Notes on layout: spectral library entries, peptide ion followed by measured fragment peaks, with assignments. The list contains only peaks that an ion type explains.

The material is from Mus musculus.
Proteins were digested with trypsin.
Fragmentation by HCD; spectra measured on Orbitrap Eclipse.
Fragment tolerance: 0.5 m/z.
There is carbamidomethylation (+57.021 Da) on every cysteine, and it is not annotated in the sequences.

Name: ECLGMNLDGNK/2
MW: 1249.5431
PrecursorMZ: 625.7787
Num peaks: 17
243.2 4 y2-H2O
244.0 15 y2-NH3
261.2 3 y2
262.2 5 a2
272.0 28 b2-H2O
290.1 25 b2
318.1 12 y3
385.2 20 b3-H2O
433.2 15 y4
442.3 26 b4-H2O
546.4 10 y5
642.3 4 y6-H2O
660.5 35 y6
791.5 24 y7
848.4 100 y8
849.4 6 y8 isotope
961.5 57 y9
How sure: high

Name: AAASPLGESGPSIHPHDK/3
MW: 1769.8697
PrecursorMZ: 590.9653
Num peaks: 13
214.2 15 b3
301.1 29 b4
491.2 100 y14 3+
496.2 28 y4
520.0 55 y15 3+
538.0 44 y10 2+
585.0 61 p-H2O 3+
633.2 26 y5
687.3 15 y13 2+ or b15 2+
735.8 80 y14 2+
779.5 32 y15 2+
815.0 29 y16 2+
1074.6 18 y10
How sure: high